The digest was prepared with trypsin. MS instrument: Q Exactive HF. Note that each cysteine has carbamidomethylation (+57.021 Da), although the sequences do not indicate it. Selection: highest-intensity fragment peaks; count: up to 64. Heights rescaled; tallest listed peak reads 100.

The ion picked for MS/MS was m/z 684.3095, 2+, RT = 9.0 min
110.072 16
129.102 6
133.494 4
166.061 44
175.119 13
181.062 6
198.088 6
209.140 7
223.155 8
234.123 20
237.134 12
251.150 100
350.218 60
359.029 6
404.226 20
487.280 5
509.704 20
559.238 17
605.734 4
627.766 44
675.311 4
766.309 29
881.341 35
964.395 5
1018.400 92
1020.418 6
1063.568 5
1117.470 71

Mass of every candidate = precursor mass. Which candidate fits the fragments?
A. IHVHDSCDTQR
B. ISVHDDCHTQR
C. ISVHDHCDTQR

IHVHDSCDTQR, option A.

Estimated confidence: 99%
Identified fragments:
175.119: y_1+ +R
404.226: y_3+ +TQ
766.309: y_6+ +SCD
881.341: y_7+ +D
1018.400: y_8+ +H
509.704: y_8++
1117.470: y_9+ +V
559.238: y_9++
627.766: y_10++ +H
251.150: b_2+ +IH
350.218: b_3+ +V
487.280: b_4+ +H
964.395: b_8+
223.155: a_2+
675.311: precursor-H2O++
209.140: HV-CO internal
237.134: HV internal
110.072: imm(H)